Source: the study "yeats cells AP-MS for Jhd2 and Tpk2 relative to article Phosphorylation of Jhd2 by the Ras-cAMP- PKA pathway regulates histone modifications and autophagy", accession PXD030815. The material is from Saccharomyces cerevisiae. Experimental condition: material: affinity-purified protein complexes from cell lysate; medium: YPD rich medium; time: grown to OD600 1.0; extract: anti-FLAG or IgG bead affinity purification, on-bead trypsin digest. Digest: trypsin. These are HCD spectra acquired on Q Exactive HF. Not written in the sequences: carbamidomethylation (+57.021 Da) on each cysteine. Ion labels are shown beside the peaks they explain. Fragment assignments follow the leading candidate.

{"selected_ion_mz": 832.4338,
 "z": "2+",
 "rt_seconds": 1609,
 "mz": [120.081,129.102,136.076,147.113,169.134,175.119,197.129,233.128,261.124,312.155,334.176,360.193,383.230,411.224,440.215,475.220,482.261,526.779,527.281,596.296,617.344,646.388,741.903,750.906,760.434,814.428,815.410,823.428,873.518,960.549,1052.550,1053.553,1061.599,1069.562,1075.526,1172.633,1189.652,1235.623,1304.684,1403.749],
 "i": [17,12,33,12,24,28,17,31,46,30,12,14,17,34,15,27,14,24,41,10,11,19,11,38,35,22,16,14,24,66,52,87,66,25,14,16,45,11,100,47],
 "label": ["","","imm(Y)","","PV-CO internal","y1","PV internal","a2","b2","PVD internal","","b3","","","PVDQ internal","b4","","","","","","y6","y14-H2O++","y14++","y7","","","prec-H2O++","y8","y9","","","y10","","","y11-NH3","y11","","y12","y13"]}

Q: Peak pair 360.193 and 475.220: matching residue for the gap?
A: Gap of 115.027 observed, consistent with residue mass 115.027 for aspartate (D).

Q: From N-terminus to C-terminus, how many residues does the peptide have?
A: Residue count: 15.

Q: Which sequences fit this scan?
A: YPVDQTSLNSGTLIR
Estimated confidence: high

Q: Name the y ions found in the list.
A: y1, y6, y7, y8, y9, y10, y11, y12, y13 and y14.